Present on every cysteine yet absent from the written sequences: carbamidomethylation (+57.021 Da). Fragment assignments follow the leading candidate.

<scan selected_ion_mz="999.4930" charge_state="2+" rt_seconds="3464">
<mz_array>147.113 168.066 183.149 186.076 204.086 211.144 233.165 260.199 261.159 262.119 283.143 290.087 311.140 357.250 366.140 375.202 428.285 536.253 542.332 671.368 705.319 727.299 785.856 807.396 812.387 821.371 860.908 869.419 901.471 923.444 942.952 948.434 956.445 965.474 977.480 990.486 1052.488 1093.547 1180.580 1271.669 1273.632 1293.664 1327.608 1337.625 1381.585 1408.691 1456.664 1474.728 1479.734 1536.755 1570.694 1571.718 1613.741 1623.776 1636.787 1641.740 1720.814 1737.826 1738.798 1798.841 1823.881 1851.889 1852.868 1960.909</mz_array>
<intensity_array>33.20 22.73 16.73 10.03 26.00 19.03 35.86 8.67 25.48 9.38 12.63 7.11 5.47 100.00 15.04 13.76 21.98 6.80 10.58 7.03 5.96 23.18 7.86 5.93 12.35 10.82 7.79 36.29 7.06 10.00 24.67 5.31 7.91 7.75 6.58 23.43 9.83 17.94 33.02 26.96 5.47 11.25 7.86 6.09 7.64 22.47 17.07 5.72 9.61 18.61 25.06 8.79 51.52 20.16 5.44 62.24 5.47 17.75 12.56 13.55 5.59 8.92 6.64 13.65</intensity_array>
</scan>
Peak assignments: y3 at 357.250, b16 at 1641.740, a16 at 1613.741, y17^2+ at 869.419, a2 at 233.165, y1 at 147.113, b12-H2O at 1180.580, y12 at 1271.669, b2 at 261.159, b15 at 1570.694, y18^2+ at 942.952, parent-H2O^2+ at 990.486, b7 at 727.299, y13 at 1408.691, y4 at 428.285, y16 at 1623.776, PL internal at 211.144, y15 at 1536.755, y17 at 1737.826, b14 at 1456.664, PL-CO internal at 183.149, b3 at 375.202, b17 at 1738.798, y16^2+ at 812.387, y5 at 542.332, y14 at 1479.734, FN internal at 262.119, b18 at 1851.889, y2 at 260.199, b13 at 1327.608, y17-NH3^2+ at 860.908, y8 at 901.471, y6 at 671.368, a18 at 1823.881, y17-NH3 at 1720.814
Rank 1: IFNSGADLSGITEENAPLK, carrying a sodium ion in place of a proton (+21.982 Da) at an undetermined site, strong, 90%
Protein: Alpha-1-antitrypsin 1-5 (Serpina1e, Q00898)

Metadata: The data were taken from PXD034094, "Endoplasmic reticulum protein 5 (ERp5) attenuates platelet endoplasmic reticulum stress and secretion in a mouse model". The biological source of the sample is Mus musculus. Experimental condition: genotype: wild type; material: platelet releasate; treatment: thrombin 0.5 U/ml; time: 5 min; sex: male. Protein cleavage by trypsin. Acquisition details: instrument Q Exactive HF, fragmentation HCD.